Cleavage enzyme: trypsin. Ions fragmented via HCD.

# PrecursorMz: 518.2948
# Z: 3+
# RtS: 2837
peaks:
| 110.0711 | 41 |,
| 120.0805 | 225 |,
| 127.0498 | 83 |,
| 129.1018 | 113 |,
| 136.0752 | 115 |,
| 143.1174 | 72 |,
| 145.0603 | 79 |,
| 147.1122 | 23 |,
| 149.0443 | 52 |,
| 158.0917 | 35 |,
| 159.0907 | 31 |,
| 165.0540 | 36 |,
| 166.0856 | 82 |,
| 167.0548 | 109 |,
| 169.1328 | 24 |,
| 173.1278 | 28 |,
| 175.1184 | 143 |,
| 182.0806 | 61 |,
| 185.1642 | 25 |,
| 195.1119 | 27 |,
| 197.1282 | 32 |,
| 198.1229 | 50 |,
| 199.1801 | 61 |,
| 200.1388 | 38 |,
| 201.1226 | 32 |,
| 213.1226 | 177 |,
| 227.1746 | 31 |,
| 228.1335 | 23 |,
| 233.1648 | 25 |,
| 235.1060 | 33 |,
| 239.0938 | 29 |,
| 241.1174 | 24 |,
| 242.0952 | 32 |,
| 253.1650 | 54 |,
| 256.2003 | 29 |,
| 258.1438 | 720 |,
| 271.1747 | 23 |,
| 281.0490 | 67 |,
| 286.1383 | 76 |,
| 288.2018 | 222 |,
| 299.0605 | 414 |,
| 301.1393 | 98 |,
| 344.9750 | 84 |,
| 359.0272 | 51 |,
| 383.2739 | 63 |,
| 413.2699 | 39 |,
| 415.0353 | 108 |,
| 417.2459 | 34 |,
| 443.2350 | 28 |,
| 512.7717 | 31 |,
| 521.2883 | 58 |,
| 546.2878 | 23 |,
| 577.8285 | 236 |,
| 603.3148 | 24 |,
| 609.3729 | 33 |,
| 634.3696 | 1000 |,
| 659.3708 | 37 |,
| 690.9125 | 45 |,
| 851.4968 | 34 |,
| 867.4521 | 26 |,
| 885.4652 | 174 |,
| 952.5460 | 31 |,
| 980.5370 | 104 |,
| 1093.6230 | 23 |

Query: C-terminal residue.
It is arginine (R).

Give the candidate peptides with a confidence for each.
[Carbamidomethyl]-DILLRPELEELR (confidence 85%); or something else (confidence 15%)

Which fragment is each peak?
145.0603 a1 | 158.0917 y1-NH3 | 175.1184 y1 | 199.1801 IL-CO internal | 227.1746 IL internal | 258.1438 a2 | 271.1747 y2-NH3 | 286.1383 b2 | 288.2018 y2 | 383.2739 LLR internal | 417.2459 y3 | 443.2350 y7++ | 512.7717 y8-NH3++ | 521.2883 y8++ | 546.2878 y4 | 577.8285 y9++ | 634.3696 y10++ | 659.3708 y5 | 690.9125 y11++ | 867.4521 y7-H2O | 885.4652 y7

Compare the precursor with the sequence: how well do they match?
Theoretical m/z = 518.2946, thus error = +0.3 ppm.